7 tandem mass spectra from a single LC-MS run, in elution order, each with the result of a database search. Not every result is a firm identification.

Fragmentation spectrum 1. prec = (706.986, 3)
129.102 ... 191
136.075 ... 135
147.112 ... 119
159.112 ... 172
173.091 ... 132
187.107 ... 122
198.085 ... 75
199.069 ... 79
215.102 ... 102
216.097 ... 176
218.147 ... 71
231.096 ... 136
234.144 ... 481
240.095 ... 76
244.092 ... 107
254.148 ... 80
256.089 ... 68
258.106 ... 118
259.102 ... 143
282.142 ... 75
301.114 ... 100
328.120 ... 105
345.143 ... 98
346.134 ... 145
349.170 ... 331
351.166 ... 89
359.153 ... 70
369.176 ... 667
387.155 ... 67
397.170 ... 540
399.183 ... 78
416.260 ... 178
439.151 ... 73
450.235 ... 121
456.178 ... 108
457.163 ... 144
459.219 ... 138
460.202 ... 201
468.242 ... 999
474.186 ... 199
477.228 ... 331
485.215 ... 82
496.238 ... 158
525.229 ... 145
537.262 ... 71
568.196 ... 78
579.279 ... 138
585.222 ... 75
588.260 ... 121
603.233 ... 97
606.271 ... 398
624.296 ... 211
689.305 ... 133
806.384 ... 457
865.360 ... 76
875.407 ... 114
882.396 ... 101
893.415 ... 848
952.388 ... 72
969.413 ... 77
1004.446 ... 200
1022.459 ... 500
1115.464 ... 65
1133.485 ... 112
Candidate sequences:
#1 VDN(-nh3)ALQSGNSQESVTEQDSK [70%]
Measured neutral mass: 2117.936 Da
Ions assigned: y1 147.11, y2 234.14, y3 349.17, y4 477.23, y5 606.27, y7 806.38, y8 893.42, y9 1022.46, b2 215.10, b5 496.24, b6 624.30, b9 882.40, b10 969.41, y1-18 129.10, y4-18 459.22, y4-17 460.20, y5-18 588.26, y6-18 689.31, y8-18 875.41, y9-18 1004.45, y10-17 1133.49, b9-17 865.36, b10-17 952.39, a2 187.11, a5 468.24, QS-18 internal 198.09, QS internal 216.10, TE internal 231.10, QE-18 internal 240.10, QD internal 244.09, QE internal 258.11, SGN internal 259.10, N(-nh3)AL internal 282.14, SGNS internal 346.13, TEQ internal 359.15, DN(-nh3)AL internal 397.17

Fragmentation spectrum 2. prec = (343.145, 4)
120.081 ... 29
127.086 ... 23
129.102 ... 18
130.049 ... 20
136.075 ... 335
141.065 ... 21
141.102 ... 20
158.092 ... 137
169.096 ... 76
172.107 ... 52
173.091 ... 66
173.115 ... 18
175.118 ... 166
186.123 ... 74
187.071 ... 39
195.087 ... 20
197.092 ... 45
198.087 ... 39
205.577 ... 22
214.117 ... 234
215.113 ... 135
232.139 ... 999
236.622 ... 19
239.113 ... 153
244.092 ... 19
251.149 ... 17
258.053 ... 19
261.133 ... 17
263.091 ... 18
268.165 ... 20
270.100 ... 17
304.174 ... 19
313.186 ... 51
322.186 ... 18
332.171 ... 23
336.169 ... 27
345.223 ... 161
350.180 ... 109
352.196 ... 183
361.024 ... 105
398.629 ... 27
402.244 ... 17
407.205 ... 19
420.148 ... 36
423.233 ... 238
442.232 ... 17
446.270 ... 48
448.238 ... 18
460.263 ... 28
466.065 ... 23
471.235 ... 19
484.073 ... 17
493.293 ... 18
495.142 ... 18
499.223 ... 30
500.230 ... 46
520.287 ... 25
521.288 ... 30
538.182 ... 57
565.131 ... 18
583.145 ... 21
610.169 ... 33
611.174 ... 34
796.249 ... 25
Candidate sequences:
#1 VNVEDAGGETLGR with an iron(III) ion in place of three protons (+52.911 Da) (unlocalised) [90%]
Measured neutral mass: 1368.551 Da
Ions assigned: y1 175.12, y2 232.14, y3 345.22, y3^2 173.12, y4 446.27, b2 214.12, b3 313.19, b4 495.14, b5 610.17, y1-17 158.09, y2-17 215.11, b2-17 197.09, a2 186.12, DA internal 187.07, DAG internal 244.09

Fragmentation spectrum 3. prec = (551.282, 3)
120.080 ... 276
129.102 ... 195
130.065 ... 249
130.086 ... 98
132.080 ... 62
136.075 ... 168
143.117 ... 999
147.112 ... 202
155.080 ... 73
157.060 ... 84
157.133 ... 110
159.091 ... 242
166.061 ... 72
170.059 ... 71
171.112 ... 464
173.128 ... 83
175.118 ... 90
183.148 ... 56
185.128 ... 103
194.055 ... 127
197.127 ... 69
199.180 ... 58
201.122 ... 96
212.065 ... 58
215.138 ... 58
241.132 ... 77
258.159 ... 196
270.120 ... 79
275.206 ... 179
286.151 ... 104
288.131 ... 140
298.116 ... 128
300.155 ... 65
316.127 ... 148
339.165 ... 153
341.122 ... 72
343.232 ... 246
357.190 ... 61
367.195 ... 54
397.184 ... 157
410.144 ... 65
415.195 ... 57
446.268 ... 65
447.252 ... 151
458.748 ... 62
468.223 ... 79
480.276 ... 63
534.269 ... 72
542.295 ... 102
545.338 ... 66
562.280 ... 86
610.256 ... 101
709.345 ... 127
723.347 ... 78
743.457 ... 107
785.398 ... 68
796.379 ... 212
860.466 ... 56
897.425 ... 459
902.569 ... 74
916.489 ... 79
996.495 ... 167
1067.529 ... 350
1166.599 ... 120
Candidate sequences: unassigned
Measured neutral mass: 1650.824 Da

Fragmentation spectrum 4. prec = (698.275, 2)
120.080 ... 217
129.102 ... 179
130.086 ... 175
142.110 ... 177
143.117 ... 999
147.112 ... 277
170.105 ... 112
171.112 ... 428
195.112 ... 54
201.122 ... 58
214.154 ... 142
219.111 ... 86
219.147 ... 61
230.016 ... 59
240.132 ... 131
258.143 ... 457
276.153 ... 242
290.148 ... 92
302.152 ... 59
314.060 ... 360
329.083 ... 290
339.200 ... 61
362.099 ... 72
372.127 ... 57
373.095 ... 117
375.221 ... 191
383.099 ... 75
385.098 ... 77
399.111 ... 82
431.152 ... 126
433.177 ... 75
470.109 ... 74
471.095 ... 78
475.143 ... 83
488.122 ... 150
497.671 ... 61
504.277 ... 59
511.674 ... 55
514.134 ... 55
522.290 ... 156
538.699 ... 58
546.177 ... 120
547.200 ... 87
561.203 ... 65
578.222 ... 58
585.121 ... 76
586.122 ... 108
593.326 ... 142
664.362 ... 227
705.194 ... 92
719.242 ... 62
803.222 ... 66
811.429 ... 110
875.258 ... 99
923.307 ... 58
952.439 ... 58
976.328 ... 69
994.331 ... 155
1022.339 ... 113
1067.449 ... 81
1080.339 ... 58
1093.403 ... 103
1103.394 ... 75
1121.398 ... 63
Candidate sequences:
#1 AVMDDFAAFVEK and an iron(III) ion in place of three protons (+52.911 Da), position not fixed by the fragments [90%]
Measured neutral mass: 1394.535 Da
Ions assigned: y1 147.11, y2 276.15, y3 375.22, y4 522.29, y5 593.33, y6 664.36, y7 811.43, b2 171.11, b3 302.15, b5 585.12, b7 803.22, y1-18 129.10, y1-17 130.09, y2-18 258.14, y4-18 504.28, y9-18^2 538.70, a2 143.12, FA internal 219.11, FAA internal 290.15, imm(F) 120.08

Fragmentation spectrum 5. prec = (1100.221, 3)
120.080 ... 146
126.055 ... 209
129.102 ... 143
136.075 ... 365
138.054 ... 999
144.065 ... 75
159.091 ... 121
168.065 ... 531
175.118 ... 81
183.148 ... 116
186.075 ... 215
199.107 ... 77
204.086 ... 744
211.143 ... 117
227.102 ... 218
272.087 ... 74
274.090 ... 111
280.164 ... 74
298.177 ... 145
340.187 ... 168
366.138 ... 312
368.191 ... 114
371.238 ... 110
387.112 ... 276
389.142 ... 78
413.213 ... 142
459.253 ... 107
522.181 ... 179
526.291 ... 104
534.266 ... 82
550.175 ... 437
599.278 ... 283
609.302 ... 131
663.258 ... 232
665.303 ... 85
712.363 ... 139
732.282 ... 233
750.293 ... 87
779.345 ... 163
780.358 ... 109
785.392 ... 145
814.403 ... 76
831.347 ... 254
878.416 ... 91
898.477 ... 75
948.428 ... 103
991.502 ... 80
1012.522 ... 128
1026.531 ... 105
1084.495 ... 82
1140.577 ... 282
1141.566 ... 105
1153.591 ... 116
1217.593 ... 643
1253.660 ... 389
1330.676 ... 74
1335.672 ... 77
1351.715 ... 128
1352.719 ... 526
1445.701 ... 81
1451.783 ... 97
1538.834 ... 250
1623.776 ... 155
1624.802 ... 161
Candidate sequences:
#1 QDSLSSQNQLGVLPLSWDIPELVNMGQW(ox)K [30%]
#2 QDSLSSQNQLGVLPLSWDIPELVNM(ox)GQWK [5%]
Measured neutral mass: 3297.641 Da
Ions assigned (first sequence): y4 534.27, y5 665.30, y6 779.35, y7 878.42, y8 991.50, y10 1217.59, y10^2 609.30, y11 1330.68, y12 1445.70, y1-18 129.10, y17-18^2 1012.52, b10-17 1084.50, imm(W) 159.09

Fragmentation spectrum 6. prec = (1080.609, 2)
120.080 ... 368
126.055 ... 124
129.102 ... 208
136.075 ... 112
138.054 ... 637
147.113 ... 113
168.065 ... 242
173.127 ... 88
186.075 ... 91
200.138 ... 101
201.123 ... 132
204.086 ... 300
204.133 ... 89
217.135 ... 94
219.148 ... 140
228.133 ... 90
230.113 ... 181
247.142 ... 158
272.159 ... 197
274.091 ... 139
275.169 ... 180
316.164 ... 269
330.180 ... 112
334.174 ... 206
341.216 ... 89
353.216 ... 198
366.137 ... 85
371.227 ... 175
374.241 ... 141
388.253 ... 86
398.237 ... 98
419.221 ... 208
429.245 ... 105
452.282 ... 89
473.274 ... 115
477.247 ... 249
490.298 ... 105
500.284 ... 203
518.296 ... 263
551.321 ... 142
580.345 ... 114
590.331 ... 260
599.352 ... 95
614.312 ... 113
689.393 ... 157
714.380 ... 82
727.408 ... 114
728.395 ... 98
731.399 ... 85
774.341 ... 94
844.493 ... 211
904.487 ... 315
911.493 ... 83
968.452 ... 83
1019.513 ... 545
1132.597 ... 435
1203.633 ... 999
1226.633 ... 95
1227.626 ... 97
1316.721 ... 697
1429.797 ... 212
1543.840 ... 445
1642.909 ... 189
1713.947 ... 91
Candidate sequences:
#1 VFSLAVNLIAIDSQVLCGAVK [99%]
Bonds covered: 16 of 20
Measured neutral mass: 2159.203 Da
Order not shown by the fragments: V1-F2, S13-Q14, G18-V20
Ions assigned: y1 147.11, y4 374.24, y5 477.25, y6 590.33, y7 689.39, y9 904.49, y10 1019.51, y11 1132.60, y12 1203.63, y13 1316.72, y14 1429.80, y15 1543.84, y16 1642.91, y17 1713.95, b2 247.14, b3 334.17, b5 518.30, b7 731.40, b8 844.49, y1-18 129.10, b3-18 316.16, b4-18 429.25, b5-18 500.28, b6-18 599.35, b7-17 714.38, a2 219.15, a5 490.30, SL-28 internal 173.13, NL-28 internal 200.14, SL internal 201.12, NL internal 228.13, SLA internal 272.16, NLI internal 341.22, SLAV internal 371.23, LAVN internal 398.24, imm(F) 120.08

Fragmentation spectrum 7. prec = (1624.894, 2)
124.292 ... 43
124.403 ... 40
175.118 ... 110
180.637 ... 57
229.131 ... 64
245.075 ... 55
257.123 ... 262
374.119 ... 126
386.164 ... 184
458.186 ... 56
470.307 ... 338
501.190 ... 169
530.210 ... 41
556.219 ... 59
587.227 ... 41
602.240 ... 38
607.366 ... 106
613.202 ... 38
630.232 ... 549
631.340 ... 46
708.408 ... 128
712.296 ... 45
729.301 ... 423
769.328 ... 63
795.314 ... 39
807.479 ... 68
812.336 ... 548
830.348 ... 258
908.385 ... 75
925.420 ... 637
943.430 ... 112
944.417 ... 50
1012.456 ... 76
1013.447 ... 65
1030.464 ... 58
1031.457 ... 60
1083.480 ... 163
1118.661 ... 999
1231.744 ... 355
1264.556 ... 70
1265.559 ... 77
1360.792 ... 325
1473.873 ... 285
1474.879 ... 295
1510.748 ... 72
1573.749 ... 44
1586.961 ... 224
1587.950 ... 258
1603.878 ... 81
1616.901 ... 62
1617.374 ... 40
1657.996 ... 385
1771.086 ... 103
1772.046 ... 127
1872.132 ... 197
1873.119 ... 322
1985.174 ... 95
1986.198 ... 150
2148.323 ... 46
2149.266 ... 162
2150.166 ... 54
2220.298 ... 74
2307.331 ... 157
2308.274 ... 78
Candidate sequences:
#1 (carb)-GGVEDEVTLSAYITIALLEIPLTVTHPVVR [90%]
Bonds covered: 22 of 29
Measured neutral mass: 3247.773 Da
Order not shown by the fragments: G1-V3, A11-Y12, P21-T23, P27-V29
Ions assigned: y1 175.12, y4 470.31, y5 607.37, y6 708.41, y7 807.48, y10 1118.66, y11 1231.74, y12 1360.79, y13 1473.87, y14 1586.96, y15 1658.00, y16 1771.09, y17 1872.13, b3 257.12, b4 386.16, b5 501.19, b6 630.23, b7 729.30, b8 830.35, b9 943.43, b10 1030.46, b12 1264.56, b8-18 812.34, b9-18 925.42, b10-18 1012.46, b11-18 1083.48, b15-18 1573.75, a3 229.13, a6 602.24, ED internal 245.08, EDE internal 374.12, b12 isotope 1265.56, y13 isotope 1474.88

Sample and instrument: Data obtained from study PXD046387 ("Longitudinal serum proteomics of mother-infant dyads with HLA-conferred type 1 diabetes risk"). Taxonomy: Homo sapiens. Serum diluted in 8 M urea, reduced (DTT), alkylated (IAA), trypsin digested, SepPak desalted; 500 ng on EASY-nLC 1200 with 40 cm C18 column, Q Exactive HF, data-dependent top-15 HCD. Experimental condition: material: cord blood serum; clinical group: HLA-conferred type 1 diabetes risk; time: birth. The protease used was trypsin. Instrument and fragmentation method: Q Exactive HF, HCD.